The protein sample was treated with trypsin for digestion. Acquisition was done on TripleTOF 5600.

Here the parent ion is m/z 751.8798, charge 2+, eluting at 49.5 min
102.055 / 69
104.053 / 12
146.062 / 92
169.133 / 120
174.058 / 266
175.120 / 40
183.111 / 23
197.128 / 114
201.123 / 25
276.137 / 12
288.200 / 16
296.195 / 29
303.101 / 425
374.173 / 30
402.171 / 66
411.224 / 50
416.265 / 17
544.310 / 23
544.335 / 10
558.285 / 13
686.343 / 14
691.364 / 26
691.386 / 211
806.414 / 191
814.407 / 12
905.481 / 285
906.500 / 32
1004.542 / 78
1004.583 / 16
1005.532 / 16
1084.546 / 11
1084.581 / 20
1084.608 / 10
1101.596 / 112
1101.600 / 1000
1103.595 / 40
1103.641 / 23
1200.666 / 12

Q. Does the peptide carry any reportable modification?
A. Yes, the peptide carries acetylation on the N-terminus.

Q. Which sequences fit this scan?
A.
1) [Acetyl]-MEVPVVDFQQLR: 99%

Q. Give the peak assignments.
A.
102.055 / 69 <E immonium>
104.053 / 12 <M immonium>
146.062 / 92 <a1>
169.133 / 120 <internal VP-CO>
174.058 / 266 <b1>
175.120 / 40 <y1>
183.111 / 23 <?>
197.128 / 114 <internal VP>
201.123 / 25 <?>
276.137 / 12 <?>
288.200 / 16 <y2>
296.195 / 29 <internal VPV>
303.101 / 425 <b2>
374.173 / 30 <a3>
402.171 / 66 <b3>
411.224 / 50 <internal PVVD>
416.265 / 17 <y3>
544.310 / 23 <y4>
544.335 / 10 <?>
558.285 / 13 <?>
686.343 / 14 <?>
691.364 / 26 <?>
691.386 / 211 <y5>
806.414 / 191 <y6>
814.407 / 12 <?>
905.481 / 285 <y7>
906.500 / 32 <?>
1004.542 / 78 <y8>
1004.583 / 16 <?>
1005.532 / 16 <?>
1084.546 / 11 <?>
1084.581 / 20 <y9-NH3>
1084.608 / 10 <?>
1101.596 / 112 <?>
1101.600 / 1000 <y9>
1103.595 / 40 <?>
1103.641 / 23 <?>
1200.666 / 12 <y10>

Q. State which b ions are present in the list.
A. b1, b2 and b3.

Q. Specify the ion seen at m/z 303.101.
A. The annotation at m/z 303.101 is b2, which stands for the first 2 residues (ME), charge 1+.

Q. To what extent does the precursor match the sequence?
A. The calculated value is m/z 751.8872, and the resulting error is -9.9 ppm.